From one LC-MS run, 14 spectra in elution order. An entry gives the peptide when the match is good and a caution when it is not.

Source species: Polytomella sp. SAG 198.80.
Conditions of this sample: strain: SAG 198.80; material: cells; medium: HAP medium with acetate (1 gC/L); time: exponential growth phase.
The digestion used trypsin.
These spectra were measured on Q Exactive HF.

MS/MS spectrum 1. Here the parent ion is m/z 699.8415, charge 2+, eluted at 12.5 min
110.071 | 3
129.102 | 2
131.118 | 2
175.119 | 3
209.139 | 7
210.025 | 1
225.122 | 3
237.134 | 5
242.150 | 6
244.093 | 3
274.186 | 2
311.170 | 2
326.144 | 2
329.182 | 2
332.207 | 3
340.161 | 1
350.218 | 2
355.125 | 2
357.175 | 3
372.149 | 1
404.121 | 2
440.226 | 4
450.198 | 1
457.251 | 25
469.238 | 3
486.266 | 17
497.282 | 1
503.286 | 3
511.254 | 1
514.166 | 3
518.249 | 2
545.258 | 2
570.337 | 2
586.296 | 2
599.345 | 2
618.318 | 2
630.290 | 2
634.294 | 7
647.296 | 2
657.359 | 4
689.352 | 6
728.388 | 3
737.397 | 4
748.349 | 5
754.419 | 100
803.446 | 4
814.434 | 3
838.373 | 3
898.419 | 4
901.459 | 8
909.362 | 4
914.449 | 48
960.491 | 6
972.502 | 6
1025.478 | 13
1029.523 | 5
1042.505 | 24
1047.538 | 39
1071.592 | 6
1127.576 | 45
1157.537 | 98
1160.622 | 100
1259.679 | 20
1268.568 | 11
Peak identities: 175.119 y1; 225.122 b2-NH3; 242.150 b2; 244.093 internal QD; 329.182 y6 2+; 357.175 b3; 372.149 internal QDQ; 404.121 internal DQC[Carbamidomethyl]; 440.226 y4-NH3; 457.251 y4; 570.337 y5; 634.294 y11-H2O 2+; 657.359 y6; 737.397 y7-NH3; 754.419 y7; 914.449 y8; 1025.478 y9-NH3; 1042.505 y9; 1157.537 y10; 1268.568 y11-NH3
Match: IQDQC[Carbamidomethyl]PSLPANR [0.99]
Molecular formula: C57H95N19O20S; Calculated mass: 1397.6721 Da; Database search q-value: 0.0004; Protein: Ubiquitin-like domain-containing protein (PPAR00522_LOCUS6796, A0A7S0US14)
Probable co-eluting peptide: LQSVASSQLPNQK [z=2] - 486.266 y4; 599.345 y5; 814.434 y7; 972.502 y9

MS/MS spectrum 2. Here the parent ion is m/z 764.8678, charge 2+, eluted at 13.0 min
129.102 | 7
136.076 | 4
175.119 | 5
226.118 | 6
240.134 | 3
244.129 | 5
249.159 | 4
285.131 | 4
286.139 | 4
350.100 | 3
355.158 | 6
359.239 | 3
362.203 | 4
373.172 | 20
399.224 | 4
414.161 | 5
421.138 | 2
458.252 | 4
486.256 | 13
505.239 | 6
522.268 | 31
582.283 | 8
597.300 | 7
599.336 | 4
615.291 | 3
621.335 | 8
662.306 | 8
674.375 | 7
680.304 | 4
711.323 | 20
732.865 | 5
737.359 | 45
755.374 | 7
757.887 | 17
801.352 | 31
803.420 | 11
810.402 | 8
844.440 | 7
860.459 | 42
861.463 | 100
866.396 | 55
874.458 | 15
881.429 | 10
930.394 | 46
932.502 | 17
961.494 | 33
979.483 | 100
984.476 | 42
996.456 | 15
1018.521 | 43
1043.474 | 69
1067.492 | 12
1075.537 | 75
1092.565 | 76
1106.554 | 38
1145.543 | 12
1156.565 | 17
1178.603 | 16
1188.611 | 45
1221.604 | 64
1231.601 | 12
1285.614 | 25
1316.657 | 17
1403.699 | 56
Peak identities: 136.076 Y immonium; 175.119 y1; 226.118 b2-H2O; 244.129 b2; 355.158 b3-H2O; 373.172 b3; 486.256 b4; 522.268 y4-H2O; 597.300 y5; 599.336 b5; 732.865 prec-CH4SO 2+; 737.359 y7-CH4SO; 801.352 y7; 866.396 y8-CH4SO; 930.394 y8; 979.483 y9-CH4SO; 1043.474 y9; 1092.565 y10-CH4SO; 1156.565 y10; 1221.604 y11-CH4SO; 1285.614 y11
Match: DKEILEGM[Oxidation]GTTYR [0.99]
Molecular formula: C64H105N17O24S; Calculated mass: 1527.7239 Da; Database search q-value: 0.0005; Protein: LysM domain-containing protein (PPAR00522_LOCUS1652, A0A7S0UNS3)

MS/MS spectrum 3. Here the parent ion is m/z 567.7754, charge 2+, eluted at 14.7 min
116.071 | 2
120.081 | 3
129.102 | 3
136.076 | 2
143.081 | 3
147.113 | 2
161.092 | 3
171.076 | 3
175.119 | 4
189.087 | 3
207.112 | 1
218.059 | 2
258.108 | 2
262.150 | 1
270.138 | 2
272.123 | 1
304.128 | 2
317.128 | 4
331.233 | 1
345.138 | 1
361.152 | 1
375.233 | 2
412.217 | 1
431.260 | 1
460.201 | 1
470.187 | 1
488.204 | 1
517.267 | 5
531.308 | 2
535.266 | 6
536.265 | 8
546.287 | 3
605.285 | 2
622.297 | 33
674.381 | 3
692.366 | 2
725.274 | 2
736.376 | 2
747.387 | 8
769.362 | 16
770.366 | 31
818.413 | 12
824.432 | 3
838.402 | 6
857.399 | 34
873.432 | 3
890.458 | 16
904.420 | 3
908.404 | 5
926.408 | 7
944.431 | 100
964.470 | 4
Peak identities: 129.102 y1-H2O; 147.113 y1; 218.059 b2; 317.128 b3; 331.233 y3; 531.308 y5; 747.387 y7
Match: C[Carbamidomethyl]GVASEAEALK [0.90]
Molecular formula: C46H79N13O18S; Calculated mass: 1133.5387 Da; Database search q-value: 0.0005; Protein: Methyltransferase FkbM domain-containing protein (PPAR00522_LOCUS10330, A0A7S0V0L3)
Probable co-eluting peptide: STSSFSC[Carbamidomethyl]LSR [z=2] - 175.119 y1; 189.087 b2; 262.150 y2; 375.233 y3; 535.266 y4; 622.297 y5; 769.362 y6

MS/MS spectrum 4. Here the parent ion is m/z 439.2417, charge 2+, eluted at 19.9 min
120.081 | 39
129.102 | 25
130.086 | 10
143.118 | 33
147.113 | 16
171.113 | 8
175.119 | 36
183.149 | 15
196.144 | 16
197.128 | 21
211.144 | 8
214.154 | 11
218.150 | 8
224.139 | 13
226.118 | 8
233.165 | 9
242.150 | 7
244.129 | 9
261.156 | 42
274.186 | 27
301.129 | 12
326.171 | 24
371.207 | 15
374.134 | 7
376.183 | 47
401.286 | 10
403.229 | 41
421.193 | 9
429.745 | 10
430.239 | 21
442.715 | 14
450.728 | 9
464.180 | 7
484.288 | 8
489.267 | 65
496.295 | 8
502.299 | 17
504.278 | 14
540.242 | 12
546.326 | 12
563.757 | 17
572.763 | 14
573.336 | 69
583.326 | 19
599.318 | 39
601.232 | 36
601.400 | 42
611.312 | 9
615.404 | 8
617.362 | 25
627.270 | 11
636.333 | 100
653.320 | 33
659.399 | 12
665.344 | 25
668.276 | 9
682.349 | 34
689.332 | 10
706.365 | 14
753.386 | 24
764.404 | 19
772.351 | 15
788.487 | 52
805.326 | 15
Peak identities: 120.081 F immonium; 129.102 y1-H2O; 130.086 y1-NH3; 147.113 y1; 214.154 a2; 224.139 b2-H2O; 242.150 b2; 244.129 y2-NH3; 261.156 y2; 371.207 b3-H2O; 376.183 y3; 430.239 prec-H2O 2+; 484.288 b4-H2O; 489.267 y4; 502.299 b4; 599.318 b5-H2O; 636.333 y5
Match: QLFLDNK [0.99]
Molecular formula: C40H64N10O12; Calculated mass: 876.4705 Da; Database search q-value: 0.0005; Protein: Phosphate acetyltransferase (PPAR00522_LOCUS16379, A0A7S0VCB8)

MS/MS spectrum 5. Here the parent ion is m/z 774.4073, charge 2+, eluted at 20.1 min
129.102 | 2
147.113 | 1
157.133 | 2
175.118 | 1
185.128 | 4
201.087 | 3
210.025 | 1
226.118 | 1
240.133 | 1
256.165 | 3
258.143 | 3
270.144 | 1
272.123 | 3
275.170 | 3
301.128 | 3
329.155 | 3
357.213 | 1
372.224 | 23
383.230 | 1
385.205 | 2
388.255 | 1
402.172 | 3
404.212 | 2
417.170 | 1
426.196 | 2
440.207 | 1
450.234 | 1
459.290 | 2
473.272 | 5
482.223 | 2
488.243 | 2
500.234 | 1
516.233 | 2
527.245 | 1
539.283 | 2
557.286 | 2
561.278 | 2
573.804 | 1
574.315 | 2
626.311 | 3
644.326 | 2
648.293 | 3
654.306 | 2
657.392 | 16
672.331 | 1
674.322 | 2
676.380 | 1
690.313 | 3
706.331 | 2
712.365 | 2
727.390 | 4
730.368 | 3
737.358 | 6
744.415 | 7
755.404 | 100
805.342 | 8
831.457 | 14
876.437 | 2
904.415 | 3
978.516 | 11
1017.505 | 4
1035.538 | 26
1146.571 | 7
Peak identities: 129.102 y1-H2O; 147.113 y1; 157.133 a2; 185.128 b2; 256.165 b3; 258.143 y2-NH3; 270.144 internal PTA; 272.123 internal SSP; 275.170 y2; 357.213 a4; 383.230 internal PTAI; 385.205 b4; 388.255 y3; 459.290 y4; 657.392 y6; 727.390 y7-NH3; 730.368 y14-NH3 2+; 744.415 y7; 831.457 y8; 978.516 y9; 1035.538 y10; 1146.571 y11-NH3
Match: ALAEQGFSSPTAIQK [0.99]
Molecular formula: C68H110N18O23; Calculated mass: 1546.7991 Da; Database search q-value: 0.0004; Protein: ATP-dependent RNA helicase (PPAR00522_LOCUS10113, A0A7S0YFN9)

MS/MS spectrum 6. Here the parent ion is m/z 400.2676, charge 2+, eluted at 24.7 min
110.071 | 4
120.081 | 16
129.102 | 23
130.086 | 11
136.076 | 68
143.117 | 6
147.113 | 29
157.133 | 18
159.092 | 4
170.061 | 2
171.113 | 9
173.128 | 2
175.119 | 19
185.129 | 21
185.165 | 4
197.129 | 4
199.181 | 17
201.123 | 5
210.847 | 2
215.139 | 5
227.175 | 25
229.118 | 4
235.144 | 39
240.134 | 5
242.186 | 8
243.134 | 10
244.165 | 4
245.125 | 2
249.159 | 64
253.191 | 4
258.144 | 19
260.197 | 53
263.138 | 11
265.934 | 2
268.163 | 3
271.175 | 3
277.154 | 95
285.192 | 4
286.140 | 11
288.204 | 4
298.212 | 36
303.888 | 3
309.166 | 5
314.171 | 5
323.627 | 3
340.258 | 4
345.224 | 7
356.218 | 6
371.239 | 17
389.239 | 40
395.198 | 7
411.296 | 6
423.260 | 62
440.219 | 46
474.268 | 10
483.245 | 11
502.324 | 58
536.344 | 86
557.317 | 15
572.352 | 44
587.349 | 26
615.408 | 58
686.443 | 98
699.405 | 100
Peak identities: 129.102 y1-H2O; 130.086 y1-NH3; 147.113 y1; 157.133 a2; 185.129 b2; 242.186 y2-H2O; 260.197 y2; 298.212 b3; 356.218 internal LLE; 389.239 y3; 411.296 b4; 502.324 y4; 615.408 y5; 686.443 y6
Match: IALLELK [0.99]
Molecular formula: C38H70N8O10; Calculated mass: 798.5215 Da; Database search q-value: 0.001; Protein: Uncharacterized protein (PPAR00522_LOCUS1057, A0A7S0YDN6)

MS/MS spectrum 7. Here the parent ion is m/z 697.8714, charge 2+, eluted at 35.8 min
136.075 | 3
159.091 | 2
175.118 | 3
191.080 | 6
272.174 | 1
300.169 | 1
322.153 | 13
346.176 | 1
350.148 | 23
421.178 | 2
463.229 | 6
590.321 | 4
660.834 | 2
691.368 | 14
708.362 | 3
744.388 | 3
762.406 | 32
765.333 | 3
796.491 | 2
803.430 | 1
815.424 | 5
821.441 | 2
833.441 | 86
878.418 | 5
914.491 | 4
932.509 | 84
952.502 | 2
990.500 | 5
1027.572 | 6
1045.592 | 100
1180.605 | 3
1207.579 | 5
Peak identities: 136.075 Y immonium; 159.091 W immonium; 175.118 y1; 272.174 internal WL-CO; 300.169 internal WL; 322.153 a2; 350.148 b2; 463.229 b3; 590.321 y5; 691.368 y6; 744.388 y7-H2O; 762.406 y7; 815.424 y8-H2O; 833.441 y8; 914.491 y9-H2O; 932.509 y9; 1045.592 y10
Match: YWLVAATQSSIR [0.99]
Molecular formula: C64H99N17O18; Calculated mass: 1393.7354 Da; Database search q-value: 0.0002; Protein: Guanine nucleotide-binding protein subunit beta-like protein (PPAR00522_LOCUS1000, A0A7S0UK89)

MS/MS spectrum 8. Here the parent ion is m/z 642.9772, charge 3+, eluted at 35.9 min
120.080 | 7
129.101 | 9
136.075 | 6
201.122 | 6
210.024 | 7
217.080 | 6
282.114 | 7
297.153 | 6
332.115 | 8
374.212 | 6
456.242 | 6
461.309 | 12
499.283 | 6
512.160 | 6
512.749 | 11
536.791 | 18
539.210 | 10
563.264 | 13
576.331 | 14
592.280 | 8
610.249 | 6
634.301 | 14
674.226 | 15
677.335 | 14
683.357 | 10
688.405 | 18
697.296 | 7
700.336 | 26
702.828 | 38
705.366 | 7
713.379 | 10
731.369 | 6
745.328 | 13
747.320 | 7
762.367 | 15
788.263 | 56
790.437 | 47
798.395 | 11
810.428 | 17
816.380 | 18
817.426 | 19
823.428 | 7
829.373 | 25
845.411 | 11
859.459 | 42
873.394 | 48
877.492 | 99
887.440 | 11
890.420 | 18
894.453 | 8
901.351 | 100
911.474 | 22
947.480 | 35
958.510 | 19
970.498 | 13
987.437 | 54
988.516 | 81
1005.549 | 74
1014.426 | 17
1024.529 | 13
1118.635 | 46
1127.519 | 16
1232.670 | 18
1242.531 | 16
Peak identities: 120.080 F immonium; 129.101 y1-H2O; 217.080 b2; 461.309 y4; 576.331 y5; 877.492 y8; 988.516 y9-NH3; 1005.549 y9; 1118.635 y10; 1232.670 y11
Match: [Acetyl]-SSEDSFNIQSTIDSVKK [0.90]
Molecular formula: C81H131N21O33; Calculated mass: 1925.9218 Da; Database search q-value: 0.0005; Protein: Uncharacterized protein (PPAR00522_LOCUS16029, A0A6U0XHU4)

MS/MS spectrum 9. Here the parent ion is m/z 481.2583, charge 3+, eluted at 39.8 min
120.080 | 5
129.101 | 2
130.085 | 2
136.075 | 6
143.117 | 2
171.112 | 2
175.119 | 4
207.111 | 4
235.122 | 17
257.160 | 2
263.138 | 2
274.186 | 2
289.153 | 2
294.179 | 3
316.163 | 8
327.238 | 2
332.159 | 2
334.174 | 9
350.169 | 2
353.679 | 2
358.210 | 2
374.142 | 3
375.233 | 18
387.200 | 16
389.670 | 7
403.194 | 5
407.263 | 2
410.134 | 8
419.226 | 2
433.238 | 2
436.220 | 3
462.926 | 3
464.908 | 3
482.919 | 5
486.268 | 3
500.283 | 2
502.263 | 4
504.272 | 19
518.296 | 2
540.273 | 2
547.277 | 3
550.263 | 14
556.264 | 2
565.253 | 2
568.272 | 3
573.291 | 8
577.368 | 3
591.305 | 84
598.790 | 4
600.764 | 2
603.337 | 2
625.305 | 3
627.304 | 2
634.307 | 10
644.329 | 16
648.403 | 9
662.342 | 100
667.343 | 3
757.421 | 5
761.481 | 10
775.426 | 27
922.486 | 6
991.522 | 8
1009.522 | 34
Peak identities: 120.080 F immonium; 136.075 Y immonium; 143.117 a2; 171.112 b2; 175.119 y1; 257.160 y2-NH3; 263.138 internal YV; 274.186 y2; 316.163 b3-H2O; 332.159 internal YVS-H2O; 334.174 b3; 350.169 internal YVS; 358.210 y3-NH3; 375.233 y3; 419.226 internal SFLA; 433.238 b4; 486.268 y4-H2O; 502.263 b5-H2O; 504.272 y4; 573.291 y5-H2O; 591.305 y5; 644.329 y6-H2O; 662.342 y6; 667.343 b6; 757.421 y7-H2O; 775.426 y7; 922.486 y8; 991.522 y9-H2O; 1009.522 y9
Match: VAYVSFLASETVR [0.99]
Molecular formula: C66H104N16O20; Calculated mass: 1440.7613 Da; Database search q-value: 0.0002; Protein: Alpha-glucan water dikinase-like N-terminal Ig-like domain-containing protein (PPAR00522_LOCUS14156, A0A7S0V7M8)

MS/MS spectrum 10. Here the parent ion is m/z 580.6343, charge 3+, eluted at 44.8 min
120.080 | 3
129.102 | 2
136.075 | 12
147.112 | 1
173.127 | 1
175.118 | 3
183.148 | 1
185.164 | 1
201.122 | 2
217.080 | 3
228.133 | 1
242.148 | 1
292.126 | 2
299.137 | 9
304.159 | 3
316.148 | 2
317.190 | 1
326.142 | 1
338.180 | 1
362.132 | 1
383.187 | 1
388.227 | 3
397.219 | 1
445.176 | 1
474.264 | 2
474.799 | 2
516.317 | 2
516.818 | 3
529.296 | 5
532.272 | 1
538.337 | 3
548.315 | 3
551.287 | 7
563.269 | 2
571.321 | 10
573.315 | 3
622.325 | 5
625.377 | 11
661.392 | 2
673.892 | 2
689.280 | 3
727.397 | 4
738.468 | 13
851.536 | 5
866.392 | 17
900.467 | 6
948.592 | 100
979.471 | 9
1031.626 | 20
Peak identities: 136.075 Y immonium; 175.118 y1; 185.164 a2; 317.190 y3; 388.227 y4; 551.287 y5; 622.325 y6; 866.392 y8; 979.471 y9
Match: VIASYQVLEDAYAAAR [0.90]
Molecular formula: C78H122N20O25; Calculated mass: 1738.8890 Da; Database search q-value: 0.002; Protein: Pentacotripeptide-repeat region of PRORP domain-containing protein (PPAR00522_LOCUS437, A0A7S0UNA9)
Probable co-eluting peptide: YYDTVM[Oxidation]PLLSHILR [z=3] - 538.337 y4; 625.377 y5; 851.536 y7; 948.592 y8

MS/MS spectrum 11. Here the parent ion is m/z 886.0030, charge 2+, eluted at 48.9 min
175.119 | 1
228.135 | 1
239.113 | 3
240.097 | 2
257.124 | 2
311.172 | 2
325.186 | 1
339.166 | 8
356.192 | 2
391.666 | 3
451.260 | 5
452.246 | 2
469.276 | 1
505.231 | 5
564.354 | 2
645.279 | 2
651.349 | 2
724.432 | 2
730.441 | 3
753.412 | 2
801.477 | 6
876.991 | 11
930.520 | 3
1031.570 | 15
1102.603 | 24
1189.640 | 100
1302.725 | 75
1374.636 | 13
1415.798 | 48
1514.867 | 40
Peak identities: 175.119 y1; 228.135 internal QV; 239.113 b2-H2O; 240.097 b2-NH3; 257.124 b2; 339.166 b3-NH3; 356.192 b3; 451.260 b4-H2O; 452.246 b4-NH3; 469.276 b4; 564.354 b5-H2O; 730.441 y6; 801.477 y7; 876.991 prec-H2O 2+; 930.520 y8; 1031.570 y9; 1102.603 y10; 1189.640 y11; 1302.725 y12; 1415.798 y13; 1514.867 y14
Match: QQVLLSATEASEIILR [0.99]
Molecular formula: C77H135N21O26; Calculated mass: 1769.9887 Da; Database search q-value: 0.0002; Protein: CCT-beta (PPAR00522_LOCUS9450, A0A7S0UYV1)

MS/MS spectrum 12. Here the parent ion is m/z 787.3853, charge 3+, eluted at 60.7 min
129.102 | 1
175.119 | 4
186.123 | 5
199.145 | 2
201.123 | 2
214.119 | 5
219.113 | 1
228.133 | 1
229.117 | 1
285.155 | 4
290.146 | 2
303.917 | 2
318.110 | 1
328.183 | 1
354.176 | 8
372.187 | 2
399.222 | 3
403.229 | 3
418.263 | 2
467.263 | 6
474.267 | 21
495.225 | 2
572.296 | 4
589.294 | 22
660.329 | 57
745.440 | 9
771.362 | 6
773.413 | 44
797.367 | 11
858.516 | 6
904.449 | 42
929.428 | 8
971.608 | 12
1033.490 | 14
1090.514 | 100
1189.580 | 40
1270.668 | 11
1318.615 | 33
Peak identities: 175.119 y1; 186.123 a2; 201.123 internal SI; 214.119 b2; 229.117 internal DL; 285.155 b3; 290.146 y2; 318.110 internal GEM; 354.176 b4-H2O; 372.187 b4; 399.222 internal LEVG; 403.229 y3; 467.263 b5-H2O; 474.267 y4; 572.296 b6; 589.294 y5; 660.329 y6; 773.413 y7; 797.367 b9-NH3; 904.449 y8; 929.428 b10; 1033.490 y9; 1090.514 y10; 1189.580 y11; 1318.615 y12
Match: NVASISAGNDLEVGEMIADAIDR [0.99]
Molecular formula: C97H162N28O38S; Calculated mass: 2359.1326 Da; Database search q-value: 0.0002; Protein: Uncharacterized protein (PPAR00522_LOCUS17407, A0A7S0VAL2)

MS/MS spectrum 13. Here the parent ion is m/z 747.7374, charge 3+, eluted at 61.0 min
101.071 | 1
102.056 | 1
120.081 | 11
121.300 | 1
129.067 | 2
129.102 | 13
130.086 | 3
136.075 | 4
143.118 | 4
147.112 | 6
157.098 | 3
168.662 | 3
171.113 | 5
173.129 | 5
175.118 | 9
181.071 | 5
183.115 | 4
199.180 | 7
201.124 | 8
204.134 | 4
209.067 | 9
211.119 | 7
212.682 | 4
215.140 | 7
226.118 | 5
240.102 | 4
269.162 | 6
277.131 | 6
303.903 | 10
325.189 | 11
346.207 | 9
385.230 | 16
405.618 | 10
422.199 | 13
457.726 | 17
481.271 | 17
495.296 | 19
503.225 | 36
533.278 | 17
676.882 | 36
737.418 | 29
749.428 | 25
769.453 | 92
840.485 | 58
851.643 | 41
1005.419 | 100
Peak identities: 101.071 a1; 102.056 E immonium; 120.081 F immonium; 129.102 y1-H2O; 130.086 y1-NH3; 147.112 y1; 204.134 y2; 226.118 internal APG; 346.207 y4; 385.230 y9 2+; 769.453 y9; 840.485 y10
Match: QQAFEGLC[Carbamidomethyl]ALLVAAPGAVVAAGK [0.60] or none of these [0.40]

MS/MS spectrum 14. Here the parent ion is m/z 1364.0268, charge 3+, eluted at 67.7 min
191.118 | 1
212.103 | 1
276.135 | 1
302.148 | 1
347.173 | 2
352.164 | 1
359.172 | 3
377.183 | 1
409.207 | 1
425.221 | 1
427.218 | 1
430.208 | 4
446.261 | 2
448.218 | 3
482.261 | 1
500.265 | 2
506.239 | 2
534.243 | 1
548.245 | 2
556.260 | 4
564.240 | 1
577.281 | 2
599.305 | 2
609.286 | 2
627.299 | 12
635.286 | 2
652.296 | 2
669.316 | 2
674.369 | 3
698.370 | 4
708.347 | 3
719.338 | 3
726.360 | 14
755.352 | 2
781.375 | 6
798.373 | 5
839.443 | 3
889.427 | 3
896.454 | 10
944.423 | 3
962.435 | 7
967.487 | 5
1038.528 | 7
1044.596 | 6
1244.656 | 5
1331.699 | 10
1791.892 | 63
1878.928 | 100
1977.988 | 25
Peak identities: 191.118 a2; 276.135 internal FQ; 347.173 b3; 352.164 internal FGF; 359.172 internal FQT-H2O; 377.183 internal FQT; 427.218 internal PESI; 430.208 b4-H2O; 446.261 y4; 448.218 b4; 556.260 internal PESIE; 577.281 b5-H2O; 627.299 internal PESIEA; 635.286 b6-NH3; 674.369 y6; 781.375 b7-H2O; 896.454 y16 2+; 944.423 b8-H2O; 962.435 b8; 1044.596 y9; 1244.656 y11; 1331.699 y12; 1791.892 y16; 1878.928 y17; 1977.988 y18
Match: AFQTFGFYPESIEAVIGAALVSPAEYSAEELKEVEAVK [0.90]
Molecular formula: C189H285N41O60; Calculated mass: 4089.0510 Da; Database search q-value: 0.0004; Protein: Uncharacterized protein (PPAR00522_LOCUS3193, A0A7S0UQX3)